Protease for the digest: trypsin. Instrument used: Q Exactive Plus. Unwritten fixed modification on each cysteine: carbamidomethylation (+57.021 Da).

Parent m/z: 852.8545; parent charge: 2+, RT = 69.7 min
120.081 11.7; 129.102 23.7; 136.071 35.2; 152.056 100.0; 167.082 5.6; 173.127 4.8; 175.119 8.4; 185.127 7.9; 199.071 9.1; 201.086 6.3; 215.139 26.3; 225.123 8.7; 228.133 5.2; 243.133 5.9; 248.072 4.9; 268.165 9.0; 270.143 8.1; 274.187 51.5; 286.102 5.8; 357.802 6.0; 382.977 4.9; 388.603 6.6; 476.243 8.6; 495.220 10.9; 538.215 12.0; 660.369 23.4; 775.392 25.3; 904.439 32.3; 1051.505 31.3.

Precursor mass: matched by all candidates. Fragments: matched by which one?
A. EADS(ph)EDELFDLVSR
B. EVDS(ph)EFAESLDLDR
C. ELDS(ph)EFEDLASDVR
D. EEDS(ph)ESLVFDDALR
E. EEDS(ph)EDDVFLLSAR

C
A count of matched b and y ions gives 2 for A, 1 for B, 8 for C, 1 for D and 1 for E.

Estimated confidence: secure
Fragment ions:
* 120.081 = F immonium
* 175.119 = y1
* 185.127 = internal LA
* 215.139 = a2
* 225.123 = b2-H2O
* 243.133 = b2
* 274.187 = y2
* 476.243 = y4
* 660.369 = y6
* 775.392 = y7
* 904.439 = y8
* 1051.505 = y9